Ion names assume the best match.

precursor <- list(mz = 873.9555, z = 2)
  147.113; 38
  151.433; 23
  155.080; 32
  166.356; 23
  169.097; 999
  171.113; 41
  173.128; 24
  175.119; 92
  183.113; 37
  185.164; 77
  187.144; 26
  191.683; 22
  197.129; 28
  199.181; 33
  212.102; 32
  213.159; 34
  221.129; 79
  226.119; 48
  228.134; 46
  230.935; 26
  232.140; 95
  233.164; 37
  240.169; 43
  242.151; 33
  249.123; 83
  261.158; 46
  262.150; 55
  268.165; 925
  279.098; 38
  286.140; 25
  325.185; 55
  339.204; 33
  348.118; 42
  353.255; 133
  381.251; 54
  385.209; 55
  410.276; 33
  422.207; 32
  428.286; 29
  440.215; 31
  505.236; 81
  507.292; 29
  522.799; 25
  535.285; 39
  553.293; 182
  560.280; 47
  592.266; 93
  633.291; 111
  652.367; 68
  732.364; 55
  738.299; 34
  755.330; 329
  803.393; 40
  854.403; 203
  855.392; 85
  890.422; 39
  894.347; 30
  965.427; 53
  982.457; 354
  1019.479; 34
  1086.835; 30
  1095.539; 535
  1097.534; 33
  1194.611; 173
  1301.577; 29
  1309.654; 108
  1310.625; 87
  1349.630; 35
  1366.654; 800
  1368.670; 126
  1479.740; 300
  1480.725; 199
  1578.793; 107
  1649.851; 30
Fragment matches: b2 (169.097), int AV (171.113), y1 (175.119), int VI-CO (185.164), int VI (213.159), int QV (228.134), y2 (232.140), a3 (240.169), int LQ (242.151), b3 (268.165), int IGD (286.140), a4 (353.255), b4 (381.251), int VIGD (385.209), y5 (505.236), b6-H2O (535.285), b6 (553.293), y6 (592.266), b7 (652.367), y7-NH3 (738.299), y7 (755.330), y8 (854.403), y9-NH3 (965.427), y9 (982.457), y10 (1095.539), y11 (1194.611), y12 (1309.654), y13-NH3 (1349.630), y13 (1366.654), y14 (1479.740), y15 (1578.793), y16 (1649.851)
Interpretation: PAVIGDVLQVYSGSEGR
Confidence: confident
Chemical formula: C76H123N21O26
Calculated mass: 1745.8948 Da
Mass error: +0.9 ppm
Share of listed intensity explained: 76%
Bond coverage: 14 of 16
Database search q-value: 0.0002
From protein: ATP-dependent RNA helicase DDX50 (DDX50, Q9BQ39)
Residues: 375-391
Taxon: Homo sapiens
Stretches of unproven order: G13-E15

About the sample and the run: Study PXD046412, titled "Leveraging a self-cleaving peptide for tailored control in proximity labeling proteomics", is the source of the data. Species: Homo sapiens. Experimental condition: material: cells; extract: streptavidin pull-down of biotinylated proteins. Proteolysis was carried out with trypsin. Which instrument? Q Exactive HF. The peak lists were processed by MaxQuant, which moves fragments of known charge to their 1+ m/z.